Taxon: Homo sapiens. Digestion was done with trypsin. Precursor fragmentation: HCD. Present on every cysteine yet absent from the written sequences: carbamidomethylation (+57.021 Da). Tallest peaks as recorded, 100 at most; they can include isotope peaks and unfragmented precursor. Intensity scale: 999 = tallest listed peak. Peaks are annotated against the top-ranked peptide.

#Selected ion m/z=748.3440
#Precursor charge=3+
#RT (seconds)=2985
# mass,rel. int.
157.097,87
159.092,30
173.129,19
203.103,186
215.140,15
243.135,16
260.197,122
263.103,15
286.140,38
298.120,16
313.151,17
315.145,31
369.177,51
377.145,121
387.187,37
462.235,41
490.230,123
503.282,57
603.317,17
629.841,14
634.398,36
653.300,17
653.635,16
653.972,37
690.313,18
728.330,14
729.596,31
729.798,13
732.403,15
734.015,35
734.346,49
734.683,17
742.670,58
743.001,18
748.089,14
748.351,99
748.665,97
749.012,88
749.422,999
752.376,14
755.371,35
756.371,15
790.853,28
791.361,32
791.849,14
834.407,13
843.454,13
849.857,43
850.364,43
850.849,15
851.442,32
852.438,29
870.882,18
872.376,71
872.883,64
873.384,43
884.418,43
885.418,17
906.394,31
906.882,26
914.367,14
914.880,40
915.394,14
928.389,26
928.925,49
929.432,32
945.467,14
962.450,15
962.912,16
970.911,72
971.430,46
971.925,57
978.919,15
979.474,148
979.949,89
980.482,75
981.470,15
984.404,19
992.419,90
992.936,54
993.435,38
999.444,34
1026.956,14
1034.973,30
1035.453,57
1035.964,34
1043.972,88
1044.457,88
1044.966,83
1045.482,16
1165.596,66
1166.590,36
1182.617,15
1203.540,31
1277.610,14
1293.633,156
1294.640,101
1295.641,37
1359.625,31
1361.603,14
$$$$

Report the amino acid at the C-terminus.
Lysine [K].

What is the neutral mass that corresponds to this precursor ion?
(m/z − 1.00728) × 3 = 2242.010 Da.

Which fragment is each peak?
260.197 y2 +IK, 503.282 y4 +NE, 755.371 y6 +HD, 884.418 y7 +E, 999.444 y8 +D, 790.853 y12++, 872.376 y13++ +Y, 928.925 y14++ +L, 653.300 y15+++ +T, 1043.972 y16++ +E, 157.097 b1 +[Carbamyl]-I, 286.140 b2 +E, 387.187 b3 +T, 1359.625 b10, 870.882 b13++ +EHD, 992.419 b15++ +NE, 243.135 y4-H2O++, 1034.973 y16-H2O++, 1035.453 y16-NH3++, 369.177 b3-H2O, 742.670 precursor-NH3+++, 748.351 precursor+++, 653.635 y15+++ 13C, 743.001 precursor-NH3+++ 13C, 756.371 y6 13C, 791.361 y12++ 13C, 872.883 y13++ 13C, 873.384 y13++ 13C2, 885.418 y7 13C, 929.432 y14++ 13C, 1035.964 y16-NH3++ 13C

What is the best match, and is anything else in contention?
[Carbamyl]-IETLYRHCQDEHDNEIK [almost certain, 98%]